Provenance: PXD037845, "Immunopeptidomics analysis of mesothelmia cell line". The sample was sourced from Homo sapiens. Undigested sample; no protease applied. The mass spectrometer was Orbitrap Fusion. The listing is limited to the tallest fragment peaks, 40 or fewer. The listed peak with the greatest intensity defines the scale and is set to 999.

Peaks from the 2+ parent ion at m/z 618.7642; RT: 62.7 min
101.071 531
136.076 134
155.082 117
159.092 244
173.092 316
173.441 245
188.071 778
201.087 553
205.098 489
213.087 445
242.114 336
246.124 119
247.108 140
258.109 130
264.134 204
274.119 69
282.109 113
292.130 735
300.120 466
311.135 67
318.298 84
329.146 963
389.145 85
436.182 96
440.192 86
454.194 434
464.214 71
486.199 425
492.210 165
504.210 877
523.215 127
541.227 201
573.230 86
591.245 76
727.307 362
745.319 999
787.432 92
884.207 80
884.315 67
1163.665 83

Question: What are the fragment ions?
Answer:
m/z 205.098: y1
m/z 292.130: y2
m/z 504.210: y4
m/z 591.245: y5
m/z 745.319: y7
m/z 201.087: b2
m/z 329.146: b3
m/z 492.210: b4
m/z 274.119: y2-H2O
m/z 389.145: y3-H2O
m/z 486.199: y4-H2O
m/z 573.230: y5-H2O
m/z 727.307: y7-H2O
m/z 311.135: b3-H2O
m/z 173.092: a2
m/z 464.214: a4
m/z 155.082: int. PG
m/z 213.087: int. PD
m/z 242.114: int. PGS
m/z 258.109: int. EQ
m/z 282.109: int. SPD-H2O
m/z 300.120: int. SPD
m/z 454.194: int. PGSPD
m/z 541.227: int. PGSPDS
m/z 101.071: immonium Q
m/z 136.076: immonium Y
m/z 159.092: immonium W

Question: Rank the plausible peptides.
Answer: AEQYPGSPDSW
How sure: 99%
Also possible: none

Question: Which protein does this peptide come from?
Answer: Plakophilin-4 (PKP4, Q99569), residues 1181 to 1191.

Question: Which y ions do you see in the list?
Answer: y1, y2, y4, y5 and y7.

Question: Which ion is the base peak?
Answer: The peak at m/z 745.319 is y7: the last 7 residues (PGSPDSW), charge 1+.

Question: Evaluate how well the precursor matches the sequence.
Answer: Against the calculated m/z of 618.7620, the error is +3.5 ppm.